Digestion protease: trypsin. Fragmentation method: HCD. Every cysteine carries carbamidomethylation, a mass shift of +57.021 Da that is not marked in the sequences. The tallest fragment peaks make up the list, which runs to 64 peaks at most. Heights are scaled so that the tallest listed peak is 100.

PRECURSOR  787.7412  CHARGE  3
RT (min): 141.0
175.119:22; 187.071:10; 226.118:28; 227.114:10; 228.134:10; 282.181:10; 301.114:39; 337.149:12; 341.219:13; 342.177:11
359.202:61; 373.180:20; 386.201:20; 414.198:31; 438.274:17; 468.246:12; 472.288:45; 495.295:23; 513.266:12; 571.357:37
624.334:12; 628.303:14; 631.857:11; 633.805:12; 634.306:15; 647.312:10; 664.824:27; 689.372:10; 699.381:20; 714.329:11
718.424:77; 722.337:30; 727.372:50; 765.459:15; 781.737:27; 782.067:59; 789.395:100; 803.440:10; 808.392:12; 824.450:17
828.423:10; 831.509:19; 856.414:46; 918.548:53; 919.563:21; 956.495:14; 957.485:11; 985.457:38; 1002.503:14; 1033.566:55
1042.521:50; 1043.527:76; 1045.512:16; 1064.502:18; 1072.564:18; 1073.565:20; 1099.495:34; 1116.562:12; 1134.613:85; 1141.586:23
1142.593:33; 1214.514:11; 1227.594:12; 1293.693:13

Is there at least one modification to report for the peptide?
Modifications to report: none.

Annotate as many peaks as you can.
175.119 (y1), 227.114 (b2-NH3), 228.134 (y4-NH3(2+)), 342.177 (y3-NH3), 359.202 (y3), 373.180 (b3), 472.288 (y4), 571.357 (y5), 628.303 (b6), 631.857 (y11(2+)), 664.824 (b12(2+)), 699.381 (a7), 718.424 (y6), 722.337 (b13(2+)), 727.372 (b7), 781.737 (precursor-H2O(3+)), 782.067 (precursor-NH3(3+)), 828.423 (a8), 831.509 (y7), 856.414 (b8), 918.548 (y8), 985.457 (b9), 1033.566 (y9), 1099.495 (b10), 1134.613 (y10), 1227.594 (b11)

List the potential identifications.
1. SREPTGVEENKTDSLFVLPSR (99%)

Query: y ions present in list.
y1, y3, y4, y5, y6, y7, y8, y9, y10 and y11.

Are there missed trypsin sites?
No cut occurred after R2 and K11, so the count is 2.

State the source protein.
E3 ubiquitin-protein ligase RBBP6 (RBBP6, Q7Z6E9), residues 960 to 980.

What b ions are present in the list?
b3, b6, b7, b8, b9, b10, b11, b12 and b13.